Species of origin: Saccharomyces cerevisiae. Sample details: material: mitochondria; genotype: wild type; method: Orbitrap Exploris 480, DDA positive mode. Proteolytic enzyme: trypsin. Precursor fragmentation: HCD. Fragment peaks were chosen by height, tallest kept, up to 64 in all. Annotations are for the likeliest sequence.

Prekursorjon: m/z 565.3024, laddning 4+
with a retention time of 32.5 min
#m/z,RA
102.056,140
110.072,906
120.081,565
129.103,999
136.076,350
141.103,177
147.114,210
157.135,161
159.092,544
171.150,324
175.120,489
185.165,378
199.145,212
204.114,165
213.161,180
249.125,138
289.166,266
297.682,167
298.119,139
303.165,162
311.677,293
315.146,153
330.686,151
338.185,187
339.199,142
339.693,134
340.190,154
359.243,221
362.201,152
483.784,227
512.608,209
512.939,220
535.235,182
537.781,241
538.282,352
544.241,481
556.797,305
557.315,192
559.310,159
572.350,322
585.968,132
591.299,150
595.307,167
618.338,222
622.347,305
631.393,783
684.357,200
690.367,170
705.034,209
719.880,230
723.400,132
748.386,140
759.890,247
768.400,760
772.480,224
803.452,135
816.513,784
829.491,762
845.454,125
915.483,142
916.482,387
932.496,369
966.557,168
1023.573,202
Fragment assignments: 175.12 y1, 359.24 y3, 572.35 y5, 772.48 y7, 829.49 y8, 966.56 y9, 483.78 y9^2+, 1023.57 y10, 684.36 y13^2+, 719.88 y14^2+, 768.40 y15^2+, 512.61 y15^3+, 622.35 b5, 311.68 b5^2+, 723.40 b6, 362.20 b6^2+, 618.34 y12-NH3^2+, 759.89 y15-NH3^2+, 141.10 b3-H2O^2+, 303.17 b5-NH3^2+, 538.28 internal LWHT, 110.07 imm H, 159.09 imm W, 512.94 y15^3+ isotope
Suggested sequence: KGLWHTPADQTGHGSLNVALR [99%]
Chemical formula: C99H156N32O29
Precursor error: +3.9 ppm
Matched intensity: 42%
Organism: Saccharomyces cerevisiae
Measured neutral mass: 2257.180 Da
Peptide ends: one end was not made by the enzyme
Order not fixed by the main ion series: K1-H5, D9-T11, S15-L16, N17-V18, A19-L20